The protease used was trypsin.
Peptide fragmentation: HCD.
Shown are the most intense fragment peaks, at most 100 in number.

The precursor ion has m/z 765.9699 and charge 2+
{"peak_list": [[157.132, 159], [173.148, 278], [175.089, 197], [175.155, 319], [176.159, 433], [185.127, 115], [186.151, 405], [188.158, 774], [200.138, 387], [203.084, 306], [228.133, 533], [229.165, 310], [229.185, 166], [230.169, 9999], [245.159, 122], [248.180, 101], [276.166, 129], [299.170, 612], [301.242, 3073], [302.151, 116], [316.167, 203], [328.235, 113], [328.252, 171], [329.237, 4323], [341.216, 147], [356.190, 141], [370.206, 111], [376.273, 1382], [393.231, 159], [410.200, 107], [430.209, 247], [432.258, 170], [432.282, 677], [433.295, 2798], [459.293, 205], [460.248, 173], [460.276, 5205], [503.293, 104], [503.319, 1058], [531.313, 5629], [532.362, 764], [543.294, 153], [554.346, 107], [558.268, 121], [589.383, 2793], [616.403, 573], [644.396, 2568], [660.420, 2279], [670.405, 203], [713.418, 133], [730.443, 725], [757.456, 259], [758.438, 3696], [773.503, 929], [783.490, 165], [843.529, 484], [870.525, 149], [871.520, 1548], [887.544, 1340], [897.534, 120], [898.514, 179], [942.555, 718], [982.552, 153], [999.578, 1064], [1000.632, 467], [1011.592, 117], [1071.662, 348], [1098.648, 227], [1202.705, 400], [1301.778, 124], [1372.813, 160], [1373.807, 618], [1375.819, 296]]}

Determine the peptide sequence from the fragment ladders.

The precursor is at m/z 765.9699, its charge is 2+, and its neutral mass is 1529.925 Da.

The y ions, taken from the C-terminus, build up from water plus a proton (19.018):
y1 376.273: +357.255 = K(+229.16)
y2 433.295: +57.022 = G
y3 532.362: +99.067 = V
y4 589.383: +57.021 = G
y5 660.420: +71.037 = A
y6 773.503: +113.083 = L/I
y7 887.544: +114.041 = N
y8 1000.632: +113.088 = L/I
y9 1071.662: +71.030 = A
y10 1202.705: +131.043 = M
MH+ - last y ion: 328.23 = V with the terminal +229.16

b series from the N-terminal end, starting value H+ (1.007):
b1 329.237: +328.230 = V with the terminal +229.16
b2 460.276: +131.039 = M
b3 531.313: +71.037 = A
b4 644.396: +113.083 = L/I
b5 758.438: +114.042 = N
b6 871.520: +113.082 = L/I
b7 942.555: +71.035 = A
b8 999.578: +57.023 = G
b9 1098.648: +99.070 = V
Step from the last b ion to MH+ less water: 414.27 = possibly G + K(+229.16)

Assigned peptide [TMT6plex]-VMAINLAGVGK[TMT6plex], theoretical mass 1529.937 Da. Caveat: nothing in these steps tells L from I.

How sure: high
Identified fragments:
376.273  y1
433.295  y2
532.362  y3
589.383  y4
660.420  y5
773.503  y6
887.544  y7
1000.632  y8
1071.662  y9
1202.705  y10
329.237  b1
460.276  b2
531.313  b3
644.396  b4
758.438  b5
871.520  b6
942.555  b7
999.578  b8
1098.648  b9
870.525  y7-NH3
982.552  b8-NH3
301.242  a1
432.282  a2
503.319  a3
616.403  a4
730.443  a5
843.529  a6
757.456  parent-NH3++
157.132  internal-AI-CO
175.089  internal-MA-CO
185.127  internal-AI
200.138  internal-IN-CO
203.084  internal-MA
228.133  internal-IN
299.170  internal-AIN
316.167  internal-MAI
341.216  internal-INL
356.190  internal-NLAG
430.209  internal-MAIN
230.169  intact tag